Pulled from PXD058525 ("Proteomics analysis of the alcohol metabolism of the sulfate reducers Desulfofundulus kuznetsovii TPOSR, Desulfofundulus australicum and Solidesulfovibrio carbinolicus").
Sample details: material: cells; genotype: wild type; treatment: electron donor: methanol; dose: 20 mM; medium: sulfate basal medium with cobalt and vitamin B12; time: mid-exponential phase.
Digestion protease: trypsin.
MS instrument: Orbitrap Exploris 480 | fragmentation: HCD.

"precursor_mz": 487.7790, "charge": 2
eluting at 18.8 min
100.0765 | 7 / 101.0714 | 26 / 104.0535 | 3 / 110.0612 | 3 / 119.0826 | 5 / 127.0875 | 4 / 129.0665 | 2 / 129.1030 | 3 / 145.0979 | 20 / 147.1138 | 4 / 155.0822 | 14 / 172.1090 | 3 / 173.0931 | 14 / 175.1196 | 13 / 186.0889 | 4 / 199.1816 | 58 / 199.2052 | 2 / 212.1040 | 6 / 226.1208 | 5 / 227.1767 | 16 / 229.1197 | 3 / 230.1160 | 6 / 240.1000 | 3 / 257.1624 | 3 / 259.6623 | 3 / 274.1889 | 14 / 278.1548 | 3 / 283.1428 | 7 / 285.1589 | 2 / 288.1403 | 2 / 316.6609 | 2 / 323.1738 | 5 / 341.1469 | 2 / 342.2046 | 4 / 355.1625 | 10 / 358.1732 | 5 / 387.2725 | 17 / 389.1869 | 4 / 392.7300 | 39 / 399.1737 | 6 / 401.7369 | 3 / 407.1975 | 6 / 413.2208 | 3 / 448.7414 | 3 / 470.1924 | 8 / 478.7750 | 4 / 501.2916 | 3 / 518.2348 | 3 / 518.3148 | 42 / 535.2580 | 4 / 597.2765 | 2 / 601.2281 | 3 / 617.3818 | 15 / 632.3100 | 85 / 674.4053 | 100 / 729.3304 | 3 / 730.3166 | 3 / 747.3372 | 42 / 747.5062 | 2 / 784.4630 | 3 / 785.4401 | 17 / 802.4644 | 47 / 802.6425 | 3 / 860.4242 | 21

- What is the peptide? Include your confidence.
  ATQGVMLVR (confident, 99%)

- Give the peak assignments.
  y6 674.4053 | y7 802.4644 | y4 518.3148 | immonium Q 101.0714 | a2 145.0979 | y3 387.2725 | y7-NH3 785.4401 | y5 617.3818 | b2 173.0931 | b2-H2O 155.0822 | y2 274.1889 | y1 175.1196 | b3-H2O 283.1428 | int. TQ 230.1160 | int. TQ-H2O 212.1040 | b4 358.1732 | int. QG 186.0889 | precursor-H2O 2+ 478.7750 | y2-NH3 257.1624 | y4-NH3 501.2916 | y4 2+ 259.6623 | y7 2+ 401.7369 | immonium M 104.0535 | int. QGV 285.1589 | b4-NH3 341.1469 | int. GVM 288.1403

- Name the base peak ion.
  m/z 674.4053 is y6: the last 6 residues (GVMLVR), charge 1+.

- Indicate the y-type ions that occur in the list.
  y1, y2, y3, y4, y5, y6 and y7.